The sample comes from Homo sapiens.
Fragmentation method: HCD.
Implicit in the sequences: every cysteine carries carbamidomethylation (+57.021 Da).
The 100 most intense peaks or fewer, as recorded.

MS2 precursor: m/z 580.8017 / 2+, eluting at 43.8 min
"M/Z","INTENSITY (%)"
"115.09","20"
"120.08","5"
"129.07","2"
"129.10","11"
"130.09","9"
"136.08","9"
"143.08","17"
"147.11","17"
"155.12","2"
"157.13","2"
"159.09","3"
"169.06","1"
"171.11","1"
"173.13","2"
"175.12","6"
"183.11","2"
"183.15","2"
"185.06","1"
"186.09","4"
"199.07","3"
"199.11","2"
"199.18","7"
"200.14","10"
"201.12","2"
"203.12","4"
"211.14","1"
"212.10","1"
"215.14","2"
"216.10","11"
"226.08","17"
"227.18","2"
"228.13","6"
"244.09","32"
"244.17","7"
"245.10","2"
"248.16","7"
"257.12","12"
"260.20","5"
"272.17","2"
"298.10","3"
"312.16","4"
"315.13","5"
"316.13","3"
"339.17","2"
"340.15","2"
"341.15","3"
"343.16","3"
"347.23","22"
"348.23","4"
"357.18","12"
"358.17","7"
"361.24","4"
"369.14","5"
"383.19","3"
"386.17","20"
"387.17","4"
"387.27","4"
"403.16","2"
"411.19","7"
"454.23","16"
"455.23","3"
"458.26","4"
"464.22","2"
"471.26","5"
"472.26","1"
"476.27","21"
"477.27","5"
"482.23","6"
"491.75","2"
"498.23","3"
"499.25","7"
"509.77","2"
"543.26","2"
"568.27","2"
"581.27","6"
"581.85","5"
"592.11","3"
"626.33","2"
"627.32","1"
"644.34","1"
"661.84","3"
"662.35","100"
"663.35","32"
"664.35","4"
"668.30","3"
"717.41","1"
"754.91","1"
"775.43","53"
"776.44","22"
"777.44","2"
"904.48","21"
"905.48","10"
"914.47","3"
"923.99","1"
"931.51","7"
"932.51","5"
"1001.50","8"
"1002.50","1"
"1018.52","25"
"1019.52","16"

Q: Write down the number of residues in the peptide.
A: Residue count: 10.

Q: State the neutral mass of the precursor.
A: That works out to 1159.589 Da: (m/z − 1.00728) × 2.

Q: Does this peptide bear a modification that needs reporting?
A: No, none.

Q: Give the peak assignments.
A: 147.11 y1 +K | 260.20 y2 +I | 347.23 y3 +S | 476.27 y4 +E | 662.35 y5 +W | 775.43 y6 +I | 904.48 y7 +E | 1018.52 y8 +N | 509.77 y8++ | 143.08 b2 +AA | 257.12 b3 +N | 386.17 b4 +E | 499.25 b5 +I | 129.10 y1-H2O | 130.09 y1-NH3 | 458.26 y4-H2O | 644.34 y5-H2O | 1001.50 y8-NH3 | 369.14 b4-NH3 | 482.23 b5-NH3 | 668.30 b6-NH3 | 115.09 a2 | 358.17 a4 | 471.26 a5 | 173.13 int(SI-CO) | 183.11 int(SI-H2O) | 186.09 int(AN) | 201.12 int(SI) | 216.10 int(NE-CO) | 226.08 int(NE-H2O) | 244.09 int(NE) | 315.13 int(ANE) | 316.13 int(WE) | 339.17 int(NEI-H2O) | 357.18 int(NEI) | 403.16 int(WES) | 543.26 int(NEIW) | 159.09 imm(W) | 245.10 int(NE) 13C | 348.23 y3 13C | 387.17 b4 13C | 472.26 a5 13C | 477.27 y4 13C | 663.35 y5 13C | 664.35 y5 13C2 | 776.44 y6 13C | 777.44 y6 13C2 | 905.48 y7 13C | 1002.50 y8-NH3 13C | 1019.52 y8 13C

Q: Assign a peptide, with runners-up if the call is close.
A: AANEIWESIK (confidence 0.99)

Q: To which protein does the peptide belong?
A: Ubiquitin-like modifier-activating enzyme ATG7 (ATG7, O95352), residues 108 to 117.